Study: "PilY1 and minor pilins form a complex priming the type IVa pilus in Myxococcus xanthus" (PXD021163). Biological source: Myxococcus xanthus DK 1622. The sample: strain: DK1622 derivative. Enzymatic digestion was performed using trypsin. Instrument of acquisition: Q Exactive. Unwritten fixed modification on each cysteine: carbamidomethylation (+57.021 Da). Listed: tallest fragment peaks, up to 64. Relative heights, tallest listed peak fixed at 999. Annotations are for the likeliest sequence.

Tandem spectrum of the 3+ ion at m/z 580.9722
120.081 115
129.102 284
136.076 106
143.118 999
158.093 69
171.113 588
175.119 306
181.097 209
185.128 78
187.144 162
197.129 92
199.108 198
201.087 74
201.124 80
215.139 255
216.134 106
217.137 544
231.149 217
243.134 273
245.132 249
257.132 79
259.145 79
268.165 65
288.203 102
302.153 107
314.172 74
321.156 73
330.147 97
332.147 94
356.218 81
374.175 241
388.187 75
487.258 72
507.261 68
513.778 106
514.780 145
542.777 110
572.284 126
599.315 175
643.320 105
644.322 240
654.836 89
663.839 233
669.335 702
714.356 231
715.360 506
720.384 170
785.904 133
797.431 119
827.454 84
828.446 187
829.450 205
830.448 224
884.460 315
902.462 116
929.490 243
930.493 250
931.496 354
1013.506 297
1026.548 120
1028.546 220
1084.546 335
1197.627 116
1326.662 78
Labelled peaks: 120.081: imm F, 136.076: imm Y, 143.118: a2, 158.093: y1-NH3, 171.113: b2, 175.119: y1, 185.128: int LA, 201.087: int AE, 215.139: int LE-CO, 216.134: int SK, 217.137: int ML-CO, 243.134: int LE, 245.132: int ML, 302.153: b3, 314.172: int ELA, 321.156: y2-NH3, 356.218: int LEL, 374.175: int MLE, 487.258: int MLEL, 507.261: y8^2+, 542.777: y9^2+, 572.284: y4, 599.315: y10^2+, 654.836: y11-H2O^2+, 663.839: y11^2+, 669.335: y5, 720.384: y12^2+, 785.904: y13^2+, 797.431: y6, 884.460: y7, 1013.506: y8, 1084.546: y9, 1197.627: y10, 1326.662: y11
Best hit: AVMLELAESKPSFYR
P(correct): 0.99
Mods: none
Elemental formula: C79H125N19O23S
Monoisotopic mass: 1739.8916 Da
Precursor mass error: +1.8 ppm
Intensity explained: 59%
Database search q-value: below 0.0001
Protein match: FHA domain/tetratricopeptide repeat protein (MXAN_3108, Q1D7R2)
Species: Myxococcus xanthus
Precursor neutral mass: 1739.895 Da
Order taken from the database: A1-V2, S12-Y14